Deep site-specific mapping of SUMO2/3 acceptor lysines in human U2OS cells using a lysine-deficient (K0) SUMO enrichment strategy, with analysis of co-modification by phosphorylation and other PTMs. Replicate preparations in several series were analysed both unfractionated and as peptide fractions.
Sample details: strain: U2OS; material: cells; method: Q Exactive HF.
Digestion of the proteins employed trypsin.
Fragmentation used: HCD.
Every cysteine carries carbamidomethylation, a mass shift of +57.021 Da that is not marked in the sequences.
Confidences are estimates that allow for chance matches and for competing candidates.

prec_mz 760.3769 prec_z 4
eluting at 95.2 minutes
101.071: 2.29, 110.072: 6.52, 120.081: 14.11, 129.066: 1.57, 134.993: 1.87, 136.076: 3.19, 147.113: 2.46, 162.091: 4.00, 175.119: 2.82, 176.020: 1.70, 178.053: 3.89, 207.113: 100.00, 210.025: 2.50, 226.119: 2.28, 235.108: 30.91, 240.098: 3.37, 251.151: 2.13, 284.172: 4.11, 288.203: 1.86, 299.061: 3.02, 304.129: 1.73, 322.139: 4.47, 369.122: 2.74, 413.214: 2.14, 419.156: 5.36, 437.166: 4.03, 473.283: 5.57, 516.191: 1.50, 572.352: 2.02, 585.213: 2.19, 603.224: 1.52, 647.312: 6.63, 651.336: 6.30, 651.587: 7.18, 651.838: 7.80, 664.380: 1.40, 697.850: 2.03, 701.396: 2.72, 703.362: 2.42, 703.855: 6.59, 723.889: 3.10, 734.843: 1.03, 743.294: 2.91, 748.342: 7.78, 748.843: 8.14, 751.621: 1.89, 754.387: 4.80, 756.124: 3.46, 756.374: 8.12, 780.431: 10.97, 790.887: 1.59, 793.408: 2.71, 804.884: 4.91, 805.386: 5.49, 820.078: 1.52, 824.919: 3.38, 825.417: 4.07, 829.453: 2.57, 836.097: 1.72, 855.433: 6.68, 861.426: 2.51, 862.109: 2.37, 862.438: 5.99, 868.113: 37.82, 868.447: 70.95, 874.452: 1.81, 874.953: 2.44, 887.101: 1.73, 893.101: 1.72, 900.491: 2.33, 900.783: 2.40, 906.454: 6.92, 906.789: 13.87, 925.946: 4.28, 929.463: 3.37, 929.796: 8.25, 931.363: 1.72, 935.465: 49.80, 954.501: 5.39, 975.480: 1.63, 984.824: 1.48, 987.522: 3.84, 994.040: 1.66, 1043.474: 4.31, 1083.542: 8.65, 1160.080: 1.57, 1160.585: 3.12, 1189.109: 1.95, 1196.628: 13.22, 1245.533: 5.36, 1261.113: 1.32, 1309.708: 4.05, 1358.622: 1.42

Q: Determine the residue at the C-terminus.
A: K, lysine.

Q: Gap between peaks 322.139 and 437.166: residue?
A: Gap 115.027: aspartate (D), residue mass 115.027.

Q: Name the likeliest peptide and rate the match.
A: SFSDPQSSTDRVGDIHILEVTNNLEHK (very high)

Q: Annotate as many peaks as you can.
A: Imm-Q (101.071); Imm-H (110.072); Imm-F (120.081); y1 (147.113); y3^2 (207.113); int. PQ (226.119); b2 (235.108); int. IH (251.151); y2 (284.172); b3-H2O (304.129); b3 (322.139); y3 (413.214); b4-H2O (419.156); b4 (437.166); y12^2 (723.889); y6 (754.387); precursor-NH3^4 (756.124); precursor-NH3^4 isotope (756.374); y13^2 (780.431); y7 (855.433); y23^3 (868.113); y23^3 isotope (868.447); y24^3 (906.454); y24^3 isotope (906.789); y25^3 (935.465); y8 (954.501); y17^2 (994.040); y9 (1083.542); y21^2 (1189.109); y10 (1196.628); y11 (1309.708)

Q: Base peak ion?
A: The ion at m/z 207.113 is y3^2, corresponding to the last 3 residues (EHK), charge 2+.